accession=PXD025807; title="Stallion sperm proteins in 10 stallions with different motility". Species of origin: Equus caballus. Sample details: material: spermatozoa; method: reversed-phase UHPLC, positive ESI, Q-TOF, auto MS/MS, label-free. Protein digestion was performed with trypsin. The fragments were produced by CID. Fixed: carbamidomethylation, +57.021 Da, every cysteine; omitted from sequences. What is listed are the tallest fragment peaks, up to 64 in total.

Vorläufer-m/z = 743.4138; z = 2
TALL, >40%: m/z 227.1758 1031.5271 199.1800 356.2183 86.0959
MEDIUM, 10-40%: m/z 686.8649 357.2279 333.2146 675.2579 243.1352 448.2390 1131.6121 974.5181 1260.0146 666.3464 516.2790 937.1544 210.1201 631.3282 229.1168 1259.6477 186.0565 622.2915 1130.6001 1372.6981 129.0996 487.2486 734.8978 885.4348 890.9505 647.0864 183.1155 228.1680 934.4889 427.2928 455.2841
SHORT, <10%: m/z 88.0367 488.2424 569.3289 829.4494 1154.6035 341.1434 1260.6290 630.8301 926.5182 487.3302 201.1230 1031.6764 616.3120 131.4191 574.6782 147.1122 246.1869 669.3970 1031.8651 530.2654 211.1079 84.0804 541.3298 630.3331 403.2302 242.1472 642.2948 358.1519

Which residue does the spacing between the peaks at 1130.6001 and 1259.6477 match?
Observed 129.0476, residue mass 129.0426, matched to glutamate (E).

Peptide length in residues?
A total of 14 residues.

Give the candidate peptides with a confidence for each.
LLEVGGDLQLDSVK, 99%

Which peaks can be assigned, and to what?
84.08	imm(K-17)
86.10	imm(L/I)
147.11	y1
199.18	a2
201.12	internal EV-28
211.11	internal EV-18
227.18	b2
229.12	internal EV
243.14	internal LE
333.21	y3
356.22	b3
427.29	a4
448.24	y4
455.28	b4
516.28	y10^2
569.33	b6
630.33	y12^2
630.83	y12^2 iso1
666.35	b7-18
686.86	y13^2
734.90	p-17^2
974.52	y9
1031.53	y10
1130.60	y11
1259.65	y12